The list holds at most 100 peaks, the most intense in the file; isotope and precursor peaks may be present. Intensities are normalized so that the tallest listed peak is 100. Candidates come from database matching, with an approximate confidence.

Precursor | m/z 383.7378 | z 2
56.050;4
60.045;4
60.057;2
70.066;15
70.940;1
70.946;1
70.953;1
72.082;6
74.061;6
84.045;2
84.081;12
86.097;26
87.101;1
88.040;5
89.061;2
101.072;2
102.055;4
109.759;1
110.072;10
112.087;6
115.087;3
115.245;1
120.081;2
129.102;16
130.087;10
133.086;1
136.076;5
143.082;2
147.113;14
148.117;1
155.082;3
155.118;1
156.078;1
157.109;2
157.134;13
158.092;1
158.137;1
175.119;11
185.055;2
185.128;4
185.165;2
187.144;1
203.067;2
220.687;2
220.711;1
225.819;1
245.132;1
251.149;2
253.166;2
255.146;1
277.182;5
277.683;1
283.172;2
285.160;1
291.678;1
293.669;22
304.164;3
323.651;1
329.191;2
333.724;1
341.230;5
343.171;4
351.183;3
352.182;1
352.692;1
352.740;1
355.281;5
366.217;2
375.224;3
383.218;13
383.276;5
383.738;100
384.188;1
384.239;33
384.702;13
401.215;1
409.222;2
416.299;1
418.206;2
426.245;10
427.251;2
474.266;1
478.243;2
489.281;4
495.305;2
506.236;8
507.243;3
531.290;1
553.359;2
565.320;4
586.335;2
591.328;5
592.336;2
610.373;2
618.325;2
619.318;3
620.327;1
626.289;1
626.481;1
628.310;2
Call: AIRPGPR [fairly confident]
Modified residues: none; Elemental formula: C33H59N13O8; Calculated monoisotopic mass: 765.4610 Da; Explained intensity: 47%; Bond coverage: 5 of 6; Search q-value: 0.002; Organism: Homo sapiens; Residues the ladder does not order: A1-I2
Explained peaks: 70.066 imm. P | 86.097 imm. L/I | 87.101 imm. L/I iso1 | 112.087 imm. R-NH3 | 157.109 y1-H2O | 157.134 a2 | 158.092 y1-NH3 | 158.137 a2 iso1 | 175.119 y1 | 185.128 b2 | 255.146 y2-NH3 | 291.678 y5++ | 329.191 y3 | 341.230 b3 | 375.224 parent-NH3++ | 383.738 parent++ | 384.239 parent++ iso1 | 409.222 y4-NH3 | 426.245 y4 | 427.251 y4 iso1 | 495.305 b5 | 565.320 y5-NH3

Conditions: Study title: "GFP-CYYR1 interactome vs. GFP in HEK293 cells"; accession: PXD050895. Sample origin: Homo sapiens. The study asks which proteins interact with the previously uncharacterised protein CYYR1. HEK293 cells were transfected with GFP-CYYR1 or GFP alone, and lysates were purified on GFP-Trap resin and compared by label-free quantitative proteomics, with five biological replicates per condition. Sample conditions: strain: HEK293; material: cell lysate; extract: GFP-Trap affinity pull-down. The peptides come from proteins digested with trypsin. Note that the data were acquired on Q Exactive HF-X with HCD fragmentation.